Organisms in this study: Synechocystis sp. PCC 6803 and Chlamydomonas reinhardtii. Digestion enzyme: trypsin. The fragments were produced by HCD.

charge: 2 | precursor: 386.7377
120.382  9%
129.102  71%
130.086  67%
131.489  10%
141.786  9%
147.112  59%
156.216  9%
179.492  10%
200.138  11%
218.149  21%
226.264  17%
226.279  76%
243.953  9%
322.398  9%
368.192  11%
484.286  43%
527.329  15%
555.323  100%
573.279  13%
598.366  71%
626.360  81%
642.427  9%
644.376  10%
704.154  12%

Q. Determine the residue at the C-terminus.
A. Lysine, i.e. K.

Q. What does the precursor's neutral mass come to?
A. With 1.00728 as the proton mass, (m/z − 1.00728) × 2 = 771.461 Da.

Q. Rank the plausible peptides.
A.
1. KAAAAAAAK [confident, 98%]

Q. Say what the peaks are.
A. y1-H2O at 129.102; y1-NH3 at 130.086; y1 at 147.112; b2 at 200.138; y2 at 218.149; b6 at 484.286; a7 at 527.329; b7 at 555.323; a8 at 598.366; b8 at 626.360; y8 at 644.376

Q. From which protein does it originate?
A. Rad21/Rec8-like protein N-terminal domain-containing protein (CHLRE_09g412450v5, A0A2K3DFQ1, Chlamydomonas reinhardtii), residues 101 to 109 (shared; other genes: 6).

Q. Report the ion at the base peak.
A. The peak at m/z 555.323 belongs to b7, i.e. the first 7 residues (KAAAAAA), charge 1+.